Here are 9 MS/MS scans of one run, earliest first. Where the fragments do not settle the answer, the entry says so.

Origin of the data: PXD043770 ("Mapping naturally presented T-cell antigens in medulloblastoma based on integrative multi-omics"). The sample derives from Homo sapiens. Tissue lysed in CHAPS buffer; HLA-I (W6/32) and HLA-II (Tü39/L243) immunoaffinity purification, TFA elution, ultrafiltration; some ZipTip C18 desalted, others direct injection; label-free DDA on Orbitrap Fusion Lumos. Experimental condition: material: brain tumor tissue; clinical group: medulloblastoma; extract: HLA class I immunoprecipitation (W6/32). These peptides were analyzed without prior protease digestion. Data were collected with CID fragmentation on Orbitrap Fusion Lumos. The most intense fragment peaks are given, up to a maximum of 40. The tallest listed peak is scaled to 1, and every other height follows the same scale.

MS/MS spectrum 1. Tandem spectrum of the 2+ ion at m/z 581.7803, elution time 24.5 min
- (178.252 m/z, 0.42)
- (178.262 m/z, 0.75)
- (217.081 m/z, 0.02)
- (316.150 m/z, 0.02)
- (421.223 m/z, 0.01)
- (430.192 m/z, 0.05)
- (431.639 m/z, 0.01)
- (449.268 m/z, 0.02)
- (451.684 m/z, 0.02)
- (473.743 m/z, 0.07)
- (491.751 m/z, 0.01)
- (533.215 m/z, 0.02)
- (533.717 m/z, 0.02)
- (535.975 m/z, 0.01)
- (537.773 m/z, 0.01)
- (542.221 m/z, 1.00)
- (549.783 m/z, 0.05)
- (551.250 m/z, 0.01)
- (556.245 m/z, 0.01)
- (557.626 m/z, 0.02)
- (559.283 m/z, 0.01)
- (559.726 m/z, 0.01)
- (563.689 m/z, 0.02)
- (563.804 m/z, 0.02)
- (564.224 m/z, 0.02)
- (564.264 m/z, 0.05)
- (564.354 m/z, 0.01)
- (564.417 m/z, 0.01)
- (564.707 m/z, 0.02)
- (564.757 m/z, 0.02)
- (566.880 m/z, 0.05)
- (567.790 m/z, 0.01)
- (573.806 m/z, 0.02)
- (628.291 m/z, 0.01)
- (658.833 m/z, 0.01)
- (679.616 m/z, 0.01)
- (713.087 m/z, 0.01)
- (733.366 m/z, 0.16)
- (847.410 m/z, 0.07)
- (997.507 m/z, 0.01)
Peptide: SEVNPNTRVM[Oxidation]
Match confidence: probable
Close rivals: n/a
Explained peaks:
m/z 421.22: y3
m/z 733.37: y6
m/z 847.41: y7
m/z 473.74: y8++
m/z 217.08: b2
m/z 316.15: b3
m/z 430.19: b4
m/z 997.51: b9
m/z 549.78: precursor-CH4SO++

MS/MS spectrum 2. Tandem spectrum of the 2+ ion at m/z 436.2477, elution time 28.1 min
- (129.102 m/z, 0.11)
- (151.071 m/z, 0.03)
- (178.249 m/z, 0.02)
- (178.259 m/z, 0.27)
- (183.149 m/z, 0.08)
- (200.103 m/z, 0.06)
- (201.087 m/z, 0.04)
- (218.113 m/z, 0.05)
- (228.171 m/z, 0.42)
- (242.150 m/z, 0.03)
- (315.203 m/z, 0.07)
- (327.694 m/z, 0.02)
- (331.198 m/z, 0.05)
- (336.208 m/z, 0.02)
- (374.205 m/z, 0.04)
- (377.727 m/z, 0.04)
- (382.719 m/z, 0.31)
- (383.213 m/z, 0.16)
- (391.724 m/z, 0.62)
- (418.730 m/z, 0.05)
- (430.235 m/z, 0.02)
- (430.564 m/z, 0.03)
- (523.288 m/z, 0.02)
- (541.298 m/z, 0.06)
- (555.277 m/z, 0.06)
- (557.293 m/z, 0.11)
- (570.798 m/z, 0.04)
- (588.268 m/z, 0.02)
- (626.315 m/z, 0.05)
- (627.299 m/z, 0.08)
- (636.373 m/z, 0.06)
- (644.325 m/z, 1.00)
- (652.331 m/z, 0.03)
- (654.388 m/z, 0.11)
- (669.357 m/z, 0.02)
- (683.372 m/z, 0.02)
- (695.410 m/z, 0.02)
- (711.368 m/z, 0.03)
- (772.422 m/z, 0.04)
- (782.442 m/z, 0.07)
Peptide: VKSPELQA
Match confidence: secure
Close rivals: n/a
Explained peaks:
m/z 218.11: y2
m/z 331.20: y3
m/z 557.29: y5
m/z 644.33: y6
m/z 772.42: y7
m/z 228.17: b2
m/z 315.20: b3
m/z 541.30: b5
m/z 654.39: b6
m/z 327.69: b6++
m/z 782.44: b7
m/z 391.72: b7++
m/z 200.10: y2-H2O
m/z 201.09: y2-NH3
m/z 626.32: y6-H2O
m/z 627.30: y6-NH3
m/z 523.29: b5-H2O
m/z 636.37: b6-H2O
m/z 382.72: b7-H2O++
m/z 383.21: b7-NH3++
m/z 242.15: internal LQ

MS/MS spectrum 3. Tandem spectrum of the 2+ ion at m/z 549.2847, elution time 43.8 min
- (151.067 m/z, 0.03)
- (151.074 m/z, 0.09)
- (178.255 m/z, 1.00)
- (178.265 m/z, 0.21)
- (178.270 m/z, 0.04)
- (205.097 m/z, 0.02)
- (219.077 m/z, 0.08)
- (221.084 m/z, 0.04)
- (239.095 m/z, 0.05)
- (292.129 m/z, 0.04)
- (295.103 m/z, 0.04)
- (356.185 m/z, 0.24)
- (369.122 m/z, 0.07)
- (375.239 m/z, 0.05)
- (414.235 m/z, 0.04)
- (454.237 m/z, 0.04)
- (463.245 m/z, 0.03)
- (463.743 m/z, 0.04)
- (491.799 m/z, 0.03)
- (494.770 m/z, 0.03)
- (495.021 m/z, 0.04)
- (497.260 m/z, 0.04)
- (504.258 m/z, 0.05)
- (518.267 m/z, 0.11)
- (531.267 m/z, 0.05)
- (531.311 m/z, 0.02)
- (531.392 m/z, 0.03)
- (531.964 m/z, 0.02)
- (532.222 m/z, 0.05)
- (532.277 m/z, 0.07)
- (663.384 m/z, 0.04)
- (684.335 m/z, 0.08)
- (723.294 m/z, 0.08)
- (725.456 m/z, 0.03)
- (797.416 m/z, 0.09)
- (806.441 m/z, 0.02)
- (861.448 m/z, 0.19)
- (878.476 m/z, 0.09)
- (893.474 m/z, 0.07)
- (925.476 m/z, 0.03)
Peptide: ATQIKTYSW
Match confidence: probable
Close rivals: n/a
Explained peaks:
m/z 205.10: y1
m/z 292.13: y2
m/z 684.34: y5
m/z 797.42: y6
m/z 925.48: y7
m/z 463.25: y7++
m/z 414.24: b4
m/z 806.44: b7
m/z 893.47: b8
m/z 454.24: y7-H2O++

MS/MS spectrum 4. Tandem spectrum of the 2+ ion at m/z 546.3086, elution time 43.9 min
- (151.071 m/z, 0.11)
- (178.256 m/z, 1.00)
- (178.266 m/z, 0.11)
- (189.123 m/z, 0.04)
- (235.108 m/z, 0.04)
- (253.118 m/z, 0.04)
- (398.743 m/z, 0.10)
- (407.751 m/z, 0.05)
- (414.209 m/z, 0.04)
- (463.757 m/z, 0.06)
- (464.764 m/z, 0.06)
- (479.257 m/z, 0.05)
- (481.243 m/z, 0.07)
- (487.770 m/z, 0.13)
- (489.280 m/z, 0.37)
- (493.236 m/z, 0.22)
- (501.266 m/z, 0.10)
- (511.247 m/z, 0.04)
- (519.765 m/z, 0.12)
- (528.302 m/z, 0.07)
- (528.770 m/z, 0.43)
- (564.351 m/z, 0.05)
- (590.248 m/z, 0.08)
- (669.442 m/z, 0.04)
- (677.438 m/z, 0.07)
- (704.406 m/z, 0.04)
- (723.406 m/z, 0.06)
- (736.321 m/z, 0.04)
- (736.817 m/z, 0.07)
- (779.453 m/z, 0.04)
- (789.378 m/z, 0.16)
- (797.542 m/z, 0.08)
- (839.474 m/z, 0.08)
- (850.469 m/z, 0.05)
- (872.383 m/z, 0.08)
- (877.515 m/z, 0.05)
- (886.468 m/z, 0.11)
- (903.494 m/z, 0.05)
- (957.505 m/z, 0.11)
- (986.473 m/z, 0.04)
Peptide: QLQEKIYAV
Match confidence: probable
Close rivals: n/a
Explained peaks:
m/z 189.12: y2
m/z 850.47: y7
m/z 903.49: b7
m/z 487.77: b8++
m/z 704.41: y6-H2O
m/z 481.24: b4-H2O
m/z 723.41: b6-NH3
m/z 886.47: b7-NH3
m/z 957.51: b8-NH3
m/z 479.26: b8-NH3++

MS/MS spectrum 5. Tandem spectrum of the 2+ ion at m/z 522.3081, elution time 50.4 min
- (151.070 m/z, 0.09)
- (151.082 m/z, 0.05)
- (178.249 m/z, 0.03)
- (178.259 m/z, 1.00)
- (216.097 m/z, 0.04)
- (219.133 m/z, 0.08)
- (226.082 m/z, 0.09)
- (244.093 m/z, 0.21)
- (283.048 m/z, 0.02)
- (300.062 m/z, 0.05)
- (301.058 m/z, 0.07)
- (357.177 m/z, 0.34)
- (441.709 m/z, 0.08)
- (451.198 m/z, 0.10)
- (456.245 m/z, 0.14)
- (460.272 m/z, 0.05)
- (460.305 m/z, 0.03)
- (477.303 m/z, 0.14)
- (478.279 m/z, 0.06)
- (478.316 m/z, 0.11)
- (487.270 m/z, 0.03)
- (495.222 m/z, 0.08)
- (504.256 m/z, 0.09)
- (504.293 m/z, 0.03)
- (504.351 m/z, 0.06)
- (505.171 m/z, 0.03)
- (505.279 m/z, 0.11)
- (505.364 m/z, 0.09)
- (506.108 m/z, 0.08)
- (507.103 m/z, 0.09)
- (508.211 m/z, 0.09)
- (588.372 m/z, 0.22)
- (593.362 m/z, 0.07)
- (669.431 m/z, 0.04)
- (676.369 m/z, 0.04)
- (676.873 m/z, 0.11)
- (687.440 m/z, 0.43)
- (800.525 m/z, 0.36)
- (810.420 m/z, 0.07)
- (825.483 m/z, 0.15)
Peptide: NEIVKIQSL
Match confidence: secure
Close rivals: n/a
Explained peaks:
m/z 219.13: y2
m/z 460.27: y4
m/z 588.37: y5
m/z 687.44: y6
m/z 800.53: y7
m/z 244.09: b2
m/z 357.18: b3
m/z 456.25: b4
m/z 825.48: b7
m/z 669.43: y6-H2O
m/z 226.08: b2-H2O
m/z 216.10: a2

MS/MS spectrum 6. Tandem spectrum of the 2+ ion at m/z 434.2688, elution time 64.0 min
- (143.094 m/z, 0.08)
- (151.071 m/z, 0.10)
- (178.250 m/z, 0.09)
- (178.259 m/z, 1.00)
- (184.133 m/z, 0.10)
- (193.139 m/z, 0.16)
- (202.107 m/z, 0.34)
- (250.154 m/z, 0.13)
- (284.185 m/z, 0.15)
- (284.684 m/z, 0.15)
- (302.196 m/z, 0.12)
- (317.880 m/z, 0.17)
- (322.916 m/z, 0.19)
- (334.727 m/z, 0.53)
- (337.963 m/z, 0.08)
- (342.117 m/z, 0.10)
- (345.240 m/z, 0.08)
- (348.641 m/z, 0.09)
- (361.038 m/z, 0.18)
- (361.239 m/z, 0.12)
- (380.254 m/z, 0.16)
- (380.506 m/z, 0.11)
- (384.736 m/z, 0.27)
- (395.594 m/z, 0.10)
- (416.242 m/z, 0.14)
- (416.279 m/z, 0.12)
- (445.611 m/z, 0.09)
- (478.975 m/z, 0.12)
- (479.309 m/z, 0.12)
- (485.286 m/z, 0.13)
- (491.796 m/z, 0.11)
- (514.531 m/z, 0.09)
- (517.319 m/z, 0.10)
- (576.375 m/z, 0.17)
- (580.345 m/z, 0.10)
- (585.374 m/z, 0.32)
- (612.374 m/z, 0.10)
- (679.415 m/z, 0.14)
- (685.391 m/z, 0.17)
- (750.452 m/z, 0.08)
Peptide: AALPQVVAV
Match confidence: favoured
Close rivals: GGIPVGVVAV (outside chance)
Explained peaks for the leading candidate:
m/z 612.37: y6
m/z 580.35: b6
m/z 679.42: b7
m/z 750.45: b8

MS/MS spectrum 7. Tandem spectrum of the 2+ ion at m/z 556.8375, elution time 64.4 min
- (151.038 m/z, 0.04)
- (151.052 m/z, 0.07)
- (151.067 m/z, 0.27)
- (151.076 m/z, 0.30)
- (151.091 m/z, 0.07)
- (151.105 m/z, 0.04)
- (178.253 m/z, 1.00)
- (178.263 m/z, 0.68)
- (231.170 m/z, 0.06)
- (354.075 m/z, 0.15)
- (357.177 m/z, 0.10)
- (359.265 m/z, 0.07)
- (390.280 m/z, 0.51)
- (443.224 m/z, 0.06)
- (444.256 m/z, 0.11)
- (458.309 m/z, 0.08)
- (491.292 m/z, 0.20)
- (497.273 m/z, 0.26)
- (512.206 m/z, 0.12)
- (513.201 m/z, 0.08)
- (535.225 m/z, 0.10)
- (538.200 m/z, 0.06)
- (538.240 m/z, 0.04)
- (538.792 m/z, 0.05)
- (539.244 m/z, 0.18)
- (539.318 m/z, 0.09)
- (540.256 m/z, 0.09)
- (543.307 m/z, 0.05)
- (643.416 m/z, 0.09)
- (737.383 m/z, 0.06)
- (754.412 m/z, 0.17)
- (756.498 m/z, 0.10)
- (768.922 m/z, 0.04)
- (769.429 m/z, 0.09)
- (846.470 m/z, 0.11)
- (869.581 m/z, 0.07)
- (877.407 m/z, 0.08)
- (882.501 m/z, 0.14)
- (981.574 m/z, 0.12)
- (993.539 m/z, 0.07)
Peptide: NEILNGIKVL
Match confidence: secure
Close rivals: n/a
Explained peaks:
m/z 231.17: y2
m/z 359.27: y3
m/z 643.42: y6
m/z 756.50: y7
m/z 869.58: y8
m/z 357.18: b3
m/z 754.41: b7
m/z 882.50: b8
m/z 981.57: b9
m/z 491.29: b9++
m/z 737.38: b7-NH3

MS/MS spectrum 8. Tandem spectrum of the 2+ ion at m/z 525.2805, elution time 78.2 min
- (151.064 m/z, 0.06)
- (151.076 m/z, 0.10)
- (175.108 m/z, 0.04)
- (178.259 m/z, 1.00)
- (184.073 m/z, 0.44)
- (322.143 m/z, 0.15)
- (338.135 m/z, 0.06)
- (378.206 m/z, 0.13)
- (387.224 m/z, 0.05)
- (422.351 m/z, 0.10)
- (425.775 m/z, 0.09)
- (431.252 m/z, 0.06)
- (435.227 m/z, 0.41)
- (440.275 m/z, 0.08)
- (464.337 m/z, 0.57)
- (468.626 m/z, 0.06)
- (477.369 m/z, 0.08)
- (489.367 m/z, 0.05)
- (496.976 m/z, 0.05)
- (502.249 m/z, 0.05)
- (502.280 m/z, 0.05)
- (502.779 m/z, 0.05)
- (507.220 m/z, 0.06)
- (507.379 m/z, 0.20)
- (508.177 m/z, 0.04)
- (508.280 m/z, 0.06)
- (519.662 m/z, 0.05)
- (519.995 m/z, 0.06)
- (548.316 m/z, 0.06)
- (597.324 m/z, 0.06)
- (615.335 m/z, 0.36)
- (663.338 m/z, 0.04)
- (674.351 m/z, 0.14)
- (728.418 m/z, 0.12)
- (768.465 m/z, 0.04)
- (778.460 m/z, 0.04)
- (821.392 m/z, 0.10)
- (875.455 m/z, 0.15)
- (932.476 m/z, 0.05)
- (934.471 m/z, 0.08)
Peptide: TLATDILM[Oxidation]GV
Match confidence: secure
Close rivals: n/a
Explained peaks:
m/z 175.11: y2
m/z 322.14: y3
m/z 435.23: y4
m/z 548.32: y5
m/z 663.34: y6
m/z 387.22: b4
m/z 502.25: b5
m/z 615.34: b6
m/z 728.42: b7
m/z 875.46: b8
m/z 932.48: b9
m/z 597.32: b6-H2O
Likely also present: FLDNAIM[Oxidation]IV/2 at m/z 526.28, with y3 378.21, b6 674.35, b7 821.39, b8 934.47

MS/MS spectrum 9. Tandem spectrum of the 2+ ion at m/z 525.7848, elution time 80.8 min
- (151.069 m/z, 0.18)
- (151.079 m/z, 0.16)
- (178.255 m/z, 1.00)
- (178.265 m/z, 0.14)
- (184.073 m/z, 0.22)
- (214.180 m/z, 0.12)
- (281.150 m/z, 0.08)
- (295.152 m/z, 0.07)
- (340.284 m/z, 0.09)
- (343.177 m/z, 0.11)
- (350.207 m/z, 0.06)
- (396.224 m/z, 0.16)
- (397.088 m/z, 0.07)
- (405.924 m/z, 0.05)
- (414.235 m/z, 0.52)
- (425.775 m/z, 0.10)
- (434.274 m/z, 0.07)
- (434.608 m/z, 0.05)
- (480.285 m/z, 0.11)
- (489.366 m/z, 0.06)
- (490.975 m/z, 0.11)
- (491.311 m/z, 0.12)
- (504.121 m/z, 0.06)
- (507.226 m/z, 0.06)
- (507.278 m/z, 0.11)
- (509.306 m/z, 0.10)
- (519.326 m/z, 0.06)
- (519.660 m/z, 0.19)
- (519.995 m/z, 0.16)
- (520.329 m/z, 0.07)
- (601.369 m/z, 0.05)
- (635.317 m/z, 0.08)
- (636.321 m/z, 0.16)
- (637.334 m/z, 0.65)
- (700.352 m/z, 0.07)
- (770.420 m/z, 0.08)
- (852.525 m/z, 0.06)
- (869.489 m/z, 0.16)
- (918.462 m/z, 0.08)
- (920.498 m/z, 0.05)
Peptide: ATAGIIGWVY
Match confidence: probable
Close rivals: n/a
Explained peaks:
m/z 281.15: y2
m/z 637.33: y5
m/z 414.24: b5
m/z 770.42: b8
m/z 869.49: b9
m/z 396.22: b5-H2O
m/z 509.31: b6-H2O
m/z 343.18: internal GWV